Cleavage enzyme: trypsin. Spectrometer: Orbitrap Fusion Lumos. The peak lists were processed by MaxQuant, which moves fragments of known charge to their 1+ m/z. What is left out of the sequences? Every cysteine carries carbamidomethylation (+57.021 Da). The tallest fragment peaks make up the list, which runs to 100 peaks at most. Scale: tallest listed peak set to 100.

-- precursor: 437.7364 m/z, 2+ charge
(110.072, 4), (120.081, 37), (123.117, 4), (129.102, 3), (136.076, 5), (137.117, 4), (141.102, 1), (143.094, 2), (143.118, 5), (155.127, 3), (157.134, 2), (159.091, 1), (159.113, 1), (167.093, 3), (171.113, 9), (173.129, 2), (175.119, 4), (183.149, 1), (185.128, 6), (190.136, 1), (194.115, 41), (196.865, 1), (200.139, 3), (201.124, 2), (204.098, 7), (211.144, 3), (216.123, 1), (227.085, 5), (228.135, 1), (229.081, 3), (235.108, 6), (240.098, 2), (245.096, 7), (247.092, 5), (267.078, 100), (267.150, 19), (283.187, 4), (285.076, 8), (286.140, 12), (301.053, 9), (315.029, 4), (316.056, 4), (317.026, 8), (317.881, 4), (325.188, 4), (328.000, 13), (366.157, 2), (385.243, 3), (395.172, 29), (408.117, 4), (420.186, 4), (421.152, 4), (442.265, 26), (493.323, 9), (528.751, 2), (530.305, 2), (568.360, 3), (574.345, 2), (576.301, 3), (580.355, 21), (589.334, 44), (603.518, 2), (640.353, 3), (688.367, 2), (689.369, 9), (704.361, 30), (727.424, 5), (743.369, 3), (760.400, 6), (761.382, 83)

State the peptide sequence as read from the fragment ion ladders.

Given a precursor m/z of 437.7364 and a charge of 2+, the neutral mass equals 873.458 Da.

The y-ion series, read from the C-terminus, with a start of 19.018 (water plus a proton):
y1 185.128: +166.110 = R(+10.01)
y3 385.243: +200.115 = possibly L/I + S, or T + V
y4 442.265: +57.022 = G
y5 589.334: +147.069 = F
y6 704.361: +115.027 = D
y7 761.382: +57.021 = G
Step from the final y ion to the whole peptide (MH+): 113.08 = L/I

Reading the b ions from the N-terminus, with a proton (1.007) as the start:
b2 171.113: +170.106 = possibly A + V, or G + L/I
b3 286.140: +115.027 = D

Combined: LGDFG(200.115 Da)R[+10.0083]. These steps give only the mass of each gap. Any L could be I.

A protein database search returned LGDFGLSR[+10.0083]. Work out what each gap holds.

200.115: LS, 200.116 by calculation
Total: 873.458 Da calculated, 873.458 Da from the precursor.

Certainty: near certain, 99%
Peak labels: 185.128 [y1], 385.243 [y3], 442.265 [y4], 589.334 [y5], 704.361 [y6], 761.382 [y7], 171.113 [b2], 286.140 [b3], 743.369 [y7-H2O], 143.118 [a2], 120.081 [imm. F]